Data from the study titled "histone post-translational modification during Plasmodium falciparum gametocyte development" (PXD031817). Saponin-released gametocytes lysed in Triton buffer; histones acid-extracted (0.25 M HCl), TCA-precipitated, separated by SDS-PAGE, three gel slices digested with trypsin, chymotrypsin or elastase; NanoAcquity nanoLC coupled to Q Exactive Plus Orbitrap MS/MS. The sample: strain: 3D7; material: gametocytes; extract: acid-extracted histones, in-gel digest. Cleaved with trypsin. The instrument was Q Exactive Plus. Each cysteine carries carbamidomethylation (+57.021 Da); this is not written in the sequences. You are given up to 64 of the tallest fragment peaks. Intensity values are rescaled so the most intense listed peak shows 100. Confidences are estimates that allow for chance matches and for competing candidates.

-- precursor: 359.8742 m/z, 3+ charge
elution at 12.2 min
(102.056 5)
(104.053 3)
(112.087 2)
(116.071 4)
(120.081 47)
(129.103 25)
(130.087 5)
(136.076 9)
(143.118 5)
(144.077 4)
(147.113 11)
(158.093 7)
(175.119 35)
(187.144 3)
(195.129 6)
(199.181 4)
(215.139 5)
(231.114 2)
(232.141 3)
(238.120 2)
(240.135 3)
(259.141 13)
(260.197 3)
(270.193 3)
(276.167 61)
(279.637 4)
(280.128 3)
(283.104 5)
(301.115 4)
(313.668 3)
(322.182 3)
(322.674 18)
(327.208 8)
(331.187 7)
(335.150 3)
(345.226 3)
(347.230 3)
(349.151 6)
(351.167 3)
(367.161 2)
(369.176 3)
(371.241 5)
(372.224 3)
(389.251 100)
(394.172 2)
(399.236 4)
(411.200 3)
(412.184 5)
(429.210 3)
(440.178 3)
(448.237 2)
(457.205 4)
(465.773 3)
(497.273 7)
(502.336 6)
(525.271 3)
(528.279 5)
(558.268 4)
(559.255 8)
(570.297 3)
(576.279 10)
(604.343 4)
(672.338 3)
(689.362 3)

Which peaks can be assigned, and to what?
Imm-E: 102.056
Imm-R-NH3: 112.087
Imm-F: 120.081
y(1)-NH3+: 158.093
y(1)+: 175.119
int. IT-CO: 187.144
y(3)++: 195.129
int. IT: 215.139
b(5)-H2O++: 279.637
b(5)-NH3++: 280.128
int. ENG-H2O: 283.104
int. ENG: 301.115
y(3)-H2O+: 371.241
y(3)-NH3+: 372.224
y(3)+: 389.251
int. KENG: 429.210
y(8)++: 465.773
y(4)+: 502.336
b(5)-H2O+: 558.268
b(5)-NH3+: 559.255
b(5)+: 576.279
b(6)-NH3+: 672.338
b(6)+: 689.362

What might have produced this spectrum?
1) FKENGLITR (99%)

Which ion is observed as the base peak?
m/z 389.251 is due to y(3)+, that is, the last 3 residues (ITR), charge 1+.

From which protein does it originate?
Ornithine aminotransferase (OAT, Q6LFH8), residues 368 to 376.

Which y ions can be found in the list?
y1, y3, y4 and y8.

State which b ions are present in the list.
b5 and b6.